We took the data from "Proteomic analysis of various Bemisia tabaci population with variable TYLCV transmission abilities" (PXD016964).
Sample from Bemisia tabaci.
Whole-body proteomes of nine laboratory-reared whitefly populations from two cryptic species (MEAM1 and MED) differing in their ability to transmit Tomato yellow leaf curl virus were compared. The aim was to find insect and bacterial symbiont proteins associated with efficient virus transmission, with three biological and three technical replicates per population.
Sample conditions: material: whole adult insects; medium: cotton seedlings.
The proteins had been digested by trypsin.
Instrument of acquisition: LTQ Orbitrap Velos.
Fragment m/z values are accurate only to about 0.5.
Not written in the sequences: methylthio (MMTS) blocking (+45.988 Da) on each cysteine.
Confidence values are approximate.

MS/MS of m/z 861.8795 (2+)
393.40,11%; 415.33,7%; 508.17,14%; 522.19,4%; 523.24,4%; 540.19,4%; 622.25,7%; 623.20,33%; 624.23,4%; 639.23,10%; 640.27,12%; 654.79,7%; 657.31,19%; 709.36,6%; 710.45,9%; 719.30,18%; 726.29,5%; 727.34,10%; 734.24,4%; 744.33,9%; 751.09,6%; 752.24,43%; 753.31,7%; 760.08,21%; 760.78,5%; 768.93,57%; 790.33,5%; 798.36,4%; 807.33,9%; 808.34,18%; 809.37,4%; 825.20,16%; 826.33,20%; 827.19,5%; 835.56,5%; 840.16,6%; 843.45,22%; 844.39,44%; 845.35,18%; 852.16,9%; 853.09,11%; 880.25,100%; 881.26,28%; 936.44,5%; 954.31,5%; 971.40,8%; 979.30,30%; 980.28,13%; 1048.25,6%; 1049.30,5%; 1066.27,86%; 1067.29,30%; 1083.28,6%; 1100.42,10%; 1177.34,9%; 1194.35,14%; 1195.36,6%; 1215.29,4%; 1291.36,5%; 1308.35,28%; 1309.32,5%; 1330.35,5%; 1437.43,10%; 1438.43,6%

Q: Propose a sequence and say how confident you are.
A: SVVENQSVQEDDSMR [99%]

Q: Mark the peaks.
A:
415.33	b4
508.17	y4
623.20	y5
624.23	y5 iso1
639.23	b6-H2O
640.27	b6-NH3
654.79	y11 2+
657.31	b6
710.45	y12-H2O 2+
719.30	y12 2+
726.29	b7-H2O
727.34	b7-NH3
734.24	y6-H2O
744.33	b7
752.24	y6
753.31	y6 iso1
768.93	y13 2+
825.20	b8-H2O
826.33	b8-NH3
827.19	b8-NH3 iso1
843.45	b8
853.09	precursor-H2O 2+
880.25	y7
881.26	y7 iso1
954.31	b9-NH3
971.40	b9
979.30	y8
980.28	y8 iso1
1048.25	y9-H2O
1066.27	y9
1067.29	y9 iso1
1100.42	b10
1177.34	y10-NH3
1194.35	y10
1195.36	y10 iso1
1215.29	b11
1291.36	y11-NH3
1308.35	y11
1309.32	y11 iso1
1330.35	b12
1437.43	y12
1438.43	y12 iso1